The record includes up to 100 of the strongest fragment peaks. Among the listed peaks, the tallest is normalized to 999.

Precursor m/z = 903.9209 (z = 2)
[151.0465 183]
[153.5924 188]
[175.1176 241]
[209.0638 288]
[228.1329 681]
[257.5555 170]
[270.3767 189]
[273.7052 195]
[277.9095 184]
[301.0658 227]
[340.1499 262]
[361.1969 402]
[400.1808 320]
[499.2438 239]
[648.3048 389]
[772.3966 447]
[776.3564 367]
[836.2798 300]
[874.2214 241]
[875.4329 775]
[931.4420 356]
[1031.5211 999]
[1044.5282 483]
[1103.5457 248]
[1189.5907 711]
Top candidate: VQENM[Oxidation]SAGVVQGTEWR
Certainty: 0.99
Next best: none
Modifications: oxidation on M5; Chemical formula: C75H119N23O27S; Theoretical neutral mass: 1805.8366 Da; Error: -5.2 ppm; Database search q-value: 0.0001; Source protein: NADH-quinone oxidoreductase subunit C (nuoC, A0A0K2G6P8); Residues: 8-23; Taxon: Nitrospira moscoviensis; Precursor neutral mass: 1805.827 Da; Residues whose order the peaks leave open: V1-Q2, E3-M5, S6-A7, G8-V9, G12-E14
Identified fragments:
175.1176,y1
228.1329,b2
340.1499,b3-NH3
361.1969,y2
648.3048,y5
776.3564,y6
875.4329,y7
1031.5211,y9
1189.5907,y11

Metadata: organism=Nitrospira moscoviensis. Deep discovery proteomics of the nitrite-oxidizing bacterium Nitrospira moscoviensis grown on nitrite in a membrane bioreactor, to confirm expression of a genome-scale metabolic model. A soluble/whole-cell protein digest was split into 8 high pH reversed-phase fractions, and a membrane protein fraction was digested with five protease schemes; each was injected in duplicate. Sample conditions: run type: fraction series; strain: M-1; genome: NZ_CP011801.1; material: cells; medium: NOB mineral salts medium with nitrite; setting: membrane bioreactor, steady state; extract: soluble protein fraction, high pH reversed-phase fractionated; fraction: high pH fraction 4. Proteolytic enzyme: trypsin. Instrument = Q Exactive.